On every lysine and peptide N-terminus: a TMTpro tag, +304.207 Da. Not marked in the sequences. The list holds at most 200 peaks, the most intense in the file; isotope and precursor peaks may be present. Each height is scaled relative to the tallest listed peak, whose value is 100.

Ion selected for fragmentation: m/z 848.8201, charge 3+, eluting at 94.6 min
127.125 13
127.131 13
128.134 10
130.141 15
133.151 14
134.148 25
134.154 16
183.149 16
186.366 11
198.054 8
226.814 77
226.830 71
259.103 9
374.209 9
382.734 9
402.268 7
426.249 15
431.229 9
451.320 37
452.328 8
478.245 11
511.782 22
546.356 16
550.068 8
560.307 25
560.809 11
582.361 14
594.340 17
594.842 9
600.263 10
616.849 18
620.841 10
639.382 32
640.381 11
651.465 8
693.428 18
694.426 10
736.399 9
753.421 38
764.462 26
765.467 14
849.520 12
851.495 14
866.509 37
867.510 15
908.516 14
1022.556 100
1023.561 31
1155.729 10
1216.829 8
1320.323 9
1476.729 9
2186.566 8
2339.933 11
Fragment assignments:
y(1)	451.320
y(2)	582.361
y(3)	639.382
y(4)	753.421
y(5)	866.509
b(3)	546.356
b(4)	693.428
b(5)	764.462
b(6)	851.495
b(7)	908.516
b(8)	1022.556
y(4)-NH3	736.399
int(SGN)	259.103
int(PIY)	374.209
int(PIYG)	431.229
reporter ion	127.125
reporter ion	127.131
reporter ion	128.134
reporter ion	130.141
reporter ion	133.151
reporter ion	134.148
reporter ion	134.154
y(1) isotope	452.328
y(3) isotope	640.381
b(4) isotope	694.426
b(5) isotope	765.467
y(5) isotope	867.510
b(8) isotope	1023.561
Peptide: GLAFASGNPIYGLILNGMK - 99%
Mods: only the fixed ones; Calculated mass: 2543.4431 Da; Intensity explained: 57%; Order not shown by the fragments: G1-A3, P9-I14

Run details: Proteins were proteolysed with trypsin. MS/MS acquired on Orbitrap Fusion Lumos.